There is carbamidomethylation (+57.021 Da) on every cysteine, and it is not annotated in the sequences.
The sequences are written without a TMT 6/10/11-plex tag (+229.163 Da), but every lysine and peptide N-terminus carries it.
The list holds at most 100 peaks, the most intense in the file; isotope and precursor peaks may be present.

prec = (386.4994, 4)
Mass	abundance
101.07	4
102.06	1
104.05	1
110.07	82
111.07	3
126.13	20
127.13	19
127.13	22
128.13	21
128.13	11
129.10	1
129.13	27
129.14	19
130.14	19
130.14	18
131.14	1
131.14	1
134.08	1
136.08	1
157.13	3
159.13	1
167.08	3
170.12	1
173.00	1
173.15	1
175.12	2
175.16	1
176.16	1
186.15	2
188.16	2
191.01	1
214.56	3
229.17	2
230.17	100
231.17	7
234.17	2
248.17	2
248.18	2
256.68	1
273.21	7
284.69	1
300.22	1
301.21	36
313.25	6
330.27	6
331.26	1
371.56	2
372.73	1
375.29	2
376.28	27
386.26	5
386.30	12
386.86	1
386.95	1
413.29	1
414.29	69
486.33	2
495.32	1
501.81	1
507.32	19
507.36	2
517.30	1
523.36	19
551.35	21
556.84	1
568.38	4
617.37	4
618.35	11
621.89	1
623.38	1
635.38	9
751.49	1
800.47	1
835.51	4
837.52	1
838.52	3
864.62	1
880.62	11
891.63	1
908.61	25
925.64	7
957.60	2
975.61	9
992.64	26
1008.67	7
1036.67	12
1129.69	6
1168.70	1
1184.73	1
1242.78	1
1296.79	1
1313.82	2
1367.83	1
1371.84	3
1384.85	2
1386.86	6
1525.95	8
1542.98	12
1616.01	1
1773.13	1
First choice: ALHKQMK, probability 0.99
PTMs: only the fixed ones | Theoretical neutral mass: 1541.9684 Da | Precursor mass error: +0.0 ppm | Intensity explained: 85% | Bonds covered: 6 of 6 | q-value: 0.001 | Protein: Cullin-associated NEDD8-dissociated protein 1 (CAND1, Q86VP6) | Organism: Homo sapiens | Observed mass: 1541.968 Da
Annotation:
intact tag	230.17
imm H	110.07
b2	414.29
b1	301.21
y1	376.28
reporter	129.13
y4	992.64
b4	908.61
reporter	127.13
reporter	128.13
b3	551.35
reporter	126.13
reporter	127.13
y2	507.32
reporter	130.14
a3	523.36
reporter	129.14
reporter	130.14
precursor	1542.98
b5	1036.67
reporter	128.13
a4	880.62
y3-NH3	618.35
y3	635.38
y4-NH3	975.61
intact tag+i	231.17
a1	273.21
a5	1008.67
y5	1129.69
imm Q	101.07
y3-H2O	617.37
imm H+i	111.07
int(KQ)	486.33
imm M	104.05
int(HKQ)	623.38
y5-NH3^2	556.84
reporter	131.14
reporter	131.14
int(HK)	495.32
y6	1242.78
y6^2	621.89

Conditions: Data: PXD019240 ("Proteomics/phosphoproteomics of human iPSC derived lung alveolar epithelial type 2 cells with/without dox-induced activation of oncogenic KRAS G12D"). Taxon: Homo sapiens. Sample conditions: strain: iPSC line with NKX2-1 GFP and SFTPC tdTomato reporters; material: iPSC-derived alveolar epithelial type 2 cells; genotype: doxycycline-inducible KRAS G12D in AAVS1; extract: whole proteome; tmt mix: doxycycline vs vehicle. The digesting enzyme was trypsin. What were the spectra measured on? Q Exactive HF-X. The software merged each recognised isotope cluster into one peak at charge 1.